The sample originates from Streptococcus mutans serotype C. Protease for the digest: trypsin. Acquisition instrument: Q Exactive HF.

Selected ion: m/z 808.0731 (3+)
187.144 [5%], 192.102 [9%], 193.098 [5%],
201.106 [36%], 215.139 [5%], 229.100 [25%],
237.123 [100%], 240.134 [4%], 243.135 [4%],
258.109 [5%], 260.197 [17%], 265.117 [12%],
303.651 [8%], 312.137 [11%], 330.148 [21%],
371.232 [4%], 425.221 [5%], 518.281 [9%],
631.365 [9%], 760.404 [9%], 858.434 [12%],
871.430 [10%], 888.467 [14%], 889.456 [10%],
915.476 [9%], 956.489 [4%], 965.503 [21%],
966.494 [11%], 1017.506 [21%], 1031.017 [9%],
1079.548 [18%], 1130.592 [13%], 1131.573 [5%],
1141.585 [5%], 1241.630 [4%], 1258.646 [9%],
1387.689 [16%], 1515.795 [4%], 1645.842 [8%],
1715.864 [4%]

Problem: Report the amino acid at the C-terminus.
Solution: Lysine, K.

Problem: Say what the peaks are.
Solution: 187.144 -> internal TL-CO | 201.106 -> internal PM-CO | 215.139 -> internal TL | 229.100 -> internal PM | 237.123 -> a2 | 243.135 -> internal LE | 258.109 -> internal EQ | 260.197 -> y2 | 265.117 -> b2 | 312.137 -> internal PMT-H2O | 330.148 -> internal PMT | 371.232 -> y3-H2O | 518.281 -> y4 | 631.365 -> y5 | 760.404 -> y6 | 858.434 -> y14 2+ | 871.430 -> y7-NH3 | 888.467 -> y7 | 956.489 -> y16-H2O 2+ | 965.503 -> y16 2+ | 1017.506 -> y8 | 1031.017 -> y17 2+ | 1079.548 -> y18 2+ | 1130.592 -> y9 | 1241.630 -> y10-NH3 | 1258.646 -> y10 | 1387.689 -> y11 | 1515.795 -> y12 | 1715.864 -> y14

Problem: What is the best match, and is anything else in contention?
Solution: TYPMTLAEKEQLEQELEELK - 0.99